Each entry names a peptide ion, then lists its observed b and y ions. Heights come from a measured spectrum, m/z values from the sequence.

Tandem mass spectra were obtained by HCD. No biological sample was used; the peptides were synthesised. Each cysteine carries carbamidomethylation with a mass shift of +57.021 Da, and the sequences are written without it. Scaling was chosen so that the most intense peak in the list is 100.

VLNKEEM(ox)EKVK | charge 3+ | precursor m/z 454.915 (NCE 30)
1036.534 <2> [y8] / 908.439 <20> [y7] / 779.397 <11> [y6]
650.354 <8> [y5] / 632.334 <70> [y10++] / 608.816 <2> [b10++]
575.792 <100> [y9++] / 559.282 <5> [b9++] / 518.771 <18> [y8++]
503.319 <6> [y4] / 454.723 <6> [y7++] / 374.276 <5> [y3]
325.681 <4> [y5++] / 246.181 <11> [y2] / 213.160 <20> [b2]
147.113 <21> [y1]

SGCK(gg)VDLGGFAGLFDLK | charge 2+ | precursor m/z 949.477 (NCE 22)
1638.758 <14> [b15] / 1523.731 <14> [b14] / 1376.663 <20> [b13]
1351.726 <30> [y13] / 1252.657 <84> [y12] / 1206.557 <24> [b11]
1137.630 <50> [y11] / 1135.520 <18> [b10] / 1024.546 <100> [y10]
967.525 <28> [y9] / 931.430 <18> [b8] / 910.503 <11> [y8]
877.451 <28> [y15++] / 874.409 <62> [b7] / 797.435 <9> [y14++]
763.435 <28> [y7] / 761.325 <25> [b6] / 692.398 <24> [y6]
646.298 <73> [b5] / 635.376 <8> [y5] / 547.229 <25> [b4]
522.292 <27> [y4] / 375.224 <20> [y3] / 260.197 <26> [y2]
147.113 <10> [y1]

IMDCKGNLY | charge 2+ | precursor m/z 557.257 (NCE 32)
1000.423 <60> [y8] / 932.433 <10> [b8] / 869.382 <100> [y7]
819.349 <68> [b7] / 754.355 <37> [y6] / 705.306 <6> [b6]
648.284 <4> [b5] / 594.325 <29> [y5] / 520.189 <4> [b4]
500.715 <4> [y8++] / 466.720 <2> [b8++] / 410.178 <8> [b7++]
360.159 <10> [b3] / 295.165 <15> [y2] / 245.132 <34> [b2]
182.081 <65> [y1]

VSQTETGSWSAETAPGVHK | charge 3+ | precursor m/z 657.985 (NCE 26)
1326.644 <4> [y13] / 1269.622 <3> [y12] / 1182.590 <11> [y11]
996.511 <42> [y10] / 976.437 <4> [b9] / 936.940 <44> [y18++]
909.479 <38> [y9] / 893.424 <30> [y17++] / 838.442 <44> [y8]
829.394 <100> [y16++] / 778.871 <39> [y15++] / 714.349 <60> [y14++]
709.399 <56> [y7] / 663.826 <32> [y13++] / 646.304 <15> [b6]
635.315 <8> [y12++] / 608.352 <34> [y6] / 591.799 <7> [y11++]
545.257 <11> [b5] / 537.314 <93> [y5] / 498.759 <8> [y10++]
455.243 <9> [y9++] / 440.262 <2> [y4] / 419.725 <4> [y8++]
416.214 <10> [b4] / 355.203 <3> [y7++] / 315.166 <4> [b3]
284.172 <18> [y2] / 269.161 <8> [y5++] / 187.108 <22> [b2]
147.113 <12> [y1]

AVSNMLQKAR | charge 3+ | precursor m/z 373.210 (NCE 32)
947.509 <3> [y8] / 860.477 <5> [y7] / 746.434 <42> [y6]
615.394 <76> [y5] / 502.310 <71> [y4] / 474.258 <25> [y8++]
436.737 <3> [b8++] / 430.742 <7> [y7++] / 374.251 <28> [y3]
373.721 <23> [y6++] / 308.200 <7> [y5++] / 258.145 <5> [b3]
246.156 <21> [y2] / 175.119 <100> [y1] / 171.113 <21> [b2]

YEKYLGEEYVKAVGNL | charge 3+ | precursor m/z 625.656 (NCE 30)
1402.689 <1> [b11] / 1274.594 <22> [b10] / 1175.526 <15> [b9]
1012.462 <30> [b8] / 992.541 <7> [y9] / 883.420 <32> [b7]
872.433 <17> [b15++] / 863.499 <23> [y8] / 856.449 <6> [y15++]
815.412 <10> [b14++] / 791.927 <10> [y14++] / 786.901 <14> [b13++]
754.377 <17> [b6] / 737.367 <25> [b12++] / 727.880 <5> [y13++]
701.848 <5> [b11++] / 700.435 <39> [y7] / 697.356 <39> [b5]
637.801 <1> [b10++] / 601.367 <49> [y6] / 588.266 <5> [b9++]
506.735 <17> [b8++] / 473.272 <7> [y5] / 442.213 <12> [b7++]
432.253 <2> [y8++] / 421.208 <26> [b3] / 402.235 <6> [y4]
377.692 <2> [b6++] / 350.721 <1> [y7++] / 349.181 <1> [b5++]
303.166 <11> [y3] / 293.113 <57> [b2] / 246.145 <20> [y2]
211.108 <3> [b3++] / 132.102 <100> [y1]

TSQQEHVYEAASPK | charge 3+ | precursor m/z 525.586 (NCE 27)
1130.548 <3> [y10] / 1001.505 <4> [y9] / 864.446 <8> [y8]
810.374 <3> [b7] / 765.378 <28> [y7] / 737.352 <100> [y13++]
711.306 <10> [b6] / 693.836 <90> [y12++] / 629.807 <38> [y11++]
602.314 <18> [y6] / 587.262 <3> [b10++] / 565.777 <17> [y10++]
551.744 <4> [b9++] / 501.256 <13> [y9++] / 487.222 <3> [b8++]
473.272 <14> [y5] / 445.204 <3> [b4] / 432.727 <3> [y8++]
405.691 <6> [b7++] / 402.235 <5> [y4] / 383.193 <4> [y7++]
356.156 <8> [b6++] / 331.198 <6> [y3] / 317.146 <3> [b3]
244.166 <18> [y2] / 237.140 <1> [y5++] / 189.087 <55> [b2]
147.113 <1> [y1]

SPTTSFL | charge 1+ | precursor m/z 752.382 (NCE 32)
665.350 <25> [y6] / 621.288 <25> [b6] / 474.219 <57> [b5]
467.250 <13> [y4] / 387.187 <59> [b4] / 286.140 <60> [b3]
279.170 <81> [y2] / 185.092 <100> [b2]

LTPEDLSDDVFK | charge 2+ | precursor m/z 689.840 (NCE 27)
1164.542 <12> [y10] / 1067.489 <3> [y9] / 938.447 <7> [y8]
823.420 <2> [y7] / 710.336 <3> [y6] / 633.298 <4> [y11++]
582.775 <100> [y10++] / 294.181 <1> [y2] / 215.139 <5> [b2]

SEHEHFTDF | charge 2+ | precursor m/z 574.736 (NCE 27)
983.385 <24> [b8] / 932.390 <15> [y7] / 868.358 <16> [b7]
795.331 <5> [y6] / 767.311 <28> [b6] / 666.288 <5> [y5]
620.242 <23> [b5] / 531.220 <3> [y8++] / 529.229 <5> [y4]
492.196 <100> [b8++] / 483.183 <27> [b4] / 466.698 <25> [y7++]
434.683 <29> [b7++] / 384.159 <26> [b6++] / 382.161 <7> [y3]
354.141 <7> [b3] / 310.625 <3> [b5++] / 281.113 <31> [y2]
217.082 <23> [b2] / 166.086 <29> [y1]

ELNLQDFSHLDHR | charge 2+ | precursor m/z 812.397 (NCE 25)
1449.676 <4> [b12] / 1381.661 <3> [y11] / 1312.617 <38> [b11]
1267.618 <5> [y10] / 1197.590 <6> [b10] / 1154.534 <20> [y9]
1084.506 <5> [b9] / 1026.475 <23> [y8] / 947.447 <2> [b8]
911.448 <20> [y7] / 860.415 <1> [b7] / 764.380 <15> [y6]
747.876 <9> [y12++] / 713.346 <5> [b6] / 691.334 <26> [y11++]
677.348 <11> [y5] / 634.313 <10> [y10++] / 598.320 <2> [b5]
577.771 <4> [y9++] / 540.289 <10> [y4] / 470.261 <7> [b4]
427.205 <13> [y3] / 357.177 <22> [b3] / 312.178 <100> [y2]
243.134 <5> [b2] / 175.119 <12> [y1]

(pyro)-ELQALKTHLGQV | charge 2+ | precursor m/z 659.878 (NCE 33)
1073.610 <5> [b10] / 1016.589 <5> [b9] / 966.573 <9> [y9]
903.505 <12> [b8] / 895.536 <11> [y8] / 782.452 <19> [y7]
766.446 <6> [b7] / 654.357 <11> [y6] / 601.338 <12> [b11++]
553.309 <9> [y5] / 547.819 <2> [y10++] / 537.303 <22> [b5]
508.798 <6> [b9++] / 483.790 <3> [y9++] / 452.256 <18> [b8++]
448.272 <2> [y8++] / 424.219 <51> [b4] / 416.250 <6> [y4]
353.182 <100> [b3] / 303.166 <6> [y3] / 246.145 <7> [y2]
225.123 <11> [b2] / 118.086 <1> [y1]

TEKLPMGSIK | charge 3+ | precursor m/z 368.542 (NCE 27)
745.428 <17> [y7] / 632.344 <70> [y6] / 569.329 <18> [b5]
535.291 <37> [y5] / 501.786 <4> [y9++] / 479.257 <1> [b9++]
472.277 <50> [b4] / 437.265 <9> [y8++] / 404.250 <100> [y4]
379.199 <1> [b7++] / 373.217 <2> [y7++] / 359.193 <11> [b3]
347.229 <9> [y3] / 316.675 <24> [y6++] / 285.168 <14> [b5++]
260.197 <19> [y2] / 231.098 <10> [b2] / 174.118 <2> [y3++]
147.113 <35> [y1]